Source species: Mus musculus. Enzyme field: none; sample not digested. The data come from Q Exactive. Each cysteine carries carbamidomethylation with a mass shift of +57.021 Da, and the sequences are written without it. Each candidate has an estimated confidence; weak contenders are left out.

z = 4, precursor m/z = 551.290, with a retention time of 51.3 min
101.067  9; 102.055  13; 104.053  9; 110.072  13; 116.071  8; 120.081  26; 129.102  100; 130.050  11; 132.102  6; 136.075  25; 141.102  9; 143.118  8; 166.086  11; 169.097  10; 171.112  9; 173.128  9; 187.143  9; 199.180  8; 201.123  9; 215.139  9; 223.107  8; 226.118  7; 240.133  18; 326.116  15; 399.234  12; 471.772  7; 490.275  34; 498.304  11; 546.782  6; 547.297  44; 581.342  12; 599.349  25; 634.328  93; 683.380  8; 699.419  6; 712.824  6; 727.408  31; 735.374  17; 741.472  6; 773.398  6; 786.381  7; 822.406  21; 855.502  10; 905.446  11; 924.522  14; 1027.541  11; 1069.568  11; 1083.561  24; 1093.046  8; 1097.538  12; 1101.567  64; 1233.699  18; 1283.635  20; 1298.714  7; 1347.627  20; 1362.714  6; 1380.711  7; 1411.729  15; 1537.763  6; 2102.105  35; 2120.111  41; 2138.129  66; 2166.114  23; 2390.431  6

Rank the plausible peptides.
(ac)-SIRVTQKSYKM(ox)STSGPRAF 0.99

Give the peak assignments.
{"102.055": "a1+", "104.053": "immonium M", "120.081": "immonium F", "130.050": "b1+", "136.075": "immonium Y", "166.086": "y1+", "173.128": "int. VT-CO", "201.123": "int. VT", "215.139": "a2+", "399.234": "b3+", "471.772": "b8++", "490.275": "y4+", "498.304": "b4+", "546.782": "p-H2O++++", "547.297": "y5+", "581.342": "b5-H2O+", "599.349": "b5+", "634.328": "y6+", "727.408": "b6+", "735.374": "y7+", "822.406": "y8+", "855.502": "b7+", "905.446": "y9-CH4SO+", "924.522": "b8-H2O+", "1097.538": "y10+", "1101.567": "p++", "1233.699": "b10+", "1283.635": "y12-CH4SO+", "1347.627": "y12+", "1362.714": "b11-H2O+", "1380.711": "b11+", "1411.729": "y13-CH4SO+"}